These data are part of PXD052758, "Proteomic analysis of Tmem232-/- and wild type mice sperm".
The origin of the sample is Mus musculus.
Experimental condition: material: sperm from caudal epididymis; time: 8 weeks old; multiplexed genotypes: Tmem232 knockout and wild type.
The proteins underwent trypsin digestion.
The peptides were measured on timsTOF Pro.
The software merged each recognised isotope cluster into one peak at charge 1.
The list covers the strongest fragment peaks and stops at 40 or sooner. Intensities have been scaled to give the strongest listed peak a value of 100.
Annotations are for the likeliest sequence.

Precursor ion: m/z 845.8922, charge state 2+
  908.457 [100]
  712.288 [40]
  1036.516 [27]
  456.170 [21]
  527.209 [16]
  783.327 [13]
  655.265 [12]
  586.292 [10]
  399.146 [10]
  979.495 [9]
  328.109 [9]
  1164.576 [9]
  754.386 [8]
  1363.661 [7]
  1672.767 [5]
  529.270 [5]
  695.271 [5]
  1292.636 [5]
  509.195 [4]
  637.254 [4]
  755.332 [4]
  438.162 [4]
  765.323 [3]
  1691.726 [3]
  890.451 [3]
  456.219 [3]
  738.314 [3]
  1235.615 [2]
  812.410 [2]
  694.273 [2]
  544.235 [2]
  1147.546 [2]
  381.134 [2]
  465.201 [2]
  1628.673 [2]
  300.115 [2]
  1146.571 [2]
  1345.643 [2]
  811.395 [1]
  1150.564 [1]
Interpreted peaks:
- y5, 529.270
- y6 +G, 586.292
- y8 +PA, 754.386
- y9 +G, 811.395
- y10 +P, 908.457
- y11 +A, 979.495
- y12 +G, 1036.516
- y13 +Q, 1164.576
- y14 +A, 1235.615
- y15 +G, 1292.636
- y16 +A, 1363.661
- b3 +[Delta:H(2)C(2)]-DGE, 328.109
- b4 +A, 399.146
- b5 +G, 456.170
- b6 +A, 527.209
- b7 +Q, 655.265
- b8 +G, 712.288
- b9 +A, 783.327
- y10-H2O, 890.451
- y13-H2O, 1146.571
- y13-NH3, 1147.546
- y16-H2O, 1345.643
- b4-H2O, 381.134
- b5-H2O, 438.162
- b6-H2O, 509.195
- b7-H2O, 637.254
- b8-H2O, 694.273
- b8-NH3, 695.271
- b9-H2O, 765.323
- a3, 300.115
- a9, 755.332
Likeliest peptide: [Delta:H(2)C(2)]-DGEAGAQGAPGPAGPAGER (prob. 85%)
Error: -0.5 ppm
Bond coverage: 11 of 18
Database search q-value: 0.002
Neutral mass: 1689.770 Da
Order taken from the database: D1-E3, P12-A13, P15-R19